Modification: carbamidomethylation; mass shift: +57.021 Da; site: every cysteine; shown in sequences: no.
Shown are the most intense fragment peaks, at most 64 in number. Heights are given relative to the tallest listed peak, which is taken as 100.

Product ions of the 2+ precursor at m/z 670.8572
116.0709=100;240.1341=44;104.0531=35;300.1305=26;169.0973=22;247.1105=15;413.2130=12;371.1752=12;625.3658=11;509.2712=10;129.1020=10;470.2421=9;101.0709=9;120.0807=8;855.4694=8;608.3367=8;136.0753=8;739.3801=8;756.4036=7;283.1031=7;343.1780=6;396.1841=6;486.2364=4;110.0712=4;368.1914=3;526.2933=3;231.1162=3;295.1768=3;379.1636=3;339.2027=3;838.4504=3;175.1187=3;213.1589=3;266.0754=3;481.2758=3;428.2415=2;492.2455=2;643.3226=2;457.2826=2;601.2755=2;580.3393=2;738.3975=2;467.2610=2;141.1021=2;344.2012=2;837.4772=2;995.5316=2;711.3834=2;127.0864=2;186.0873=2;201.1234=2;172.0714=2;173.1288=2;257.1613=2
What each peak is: 116.0709 [y1 +P] | 247.1105 [y2 +M] | 486.2364 [y5 +PAA] | 172.0714 [b2 +NG] | 300.1305 [b3 +Q] | 413.2130 [b4 +L] | 526.2933 [b5 +L] | 625.3658 [b6 +V] | 756.4036 [b7 +M] | 855.4694 [b8 +V] | 371.1752 [y4-H2O] | 283.1031 [b3-NH3] | 396.1841 [b4-NH3] | 509.2712 [b5-NH3] | 608.3367 [b6-NH3] | 738.3975 [b7-H2O] | 739.3801 [b7-NH3] | 838.4504 [b8-NH3] | 141.1021 [internal-PA-CO] | 169.0973 [internal-PA] | 186.0873 [internal-GQ] | 213.1589 [internal-LV] | 231.1162 [internal-VM] | 240.1341 [internal-PAA] | 339.2027 [internal-VPAA] | 344.2012 [internal-LVM] | 457.2826 [internal-LLVM] | 101.0709 [Q immonium] | 104.0531 [M immonium]
Call: NGQLLVMVPAAMP (confidence 0.99)
PTMs: none; Theoretical neutral mass: 1339.6992 Da; Precursor error: +0.5 ppm; Explained intensity: 80%; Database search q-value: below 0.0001; Protein's organism: Dreissena polymorpha; Precursor neutral mass: 1339.700 Da; Order taken from the database: N1-G2, P9-A11

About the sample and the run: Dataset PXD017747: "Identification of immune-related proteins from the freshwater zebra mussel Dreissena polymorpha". Organism: Dreissena polymorpha. Digestion enzyme: trypsin. Acquisition was done on Q Exactive HF.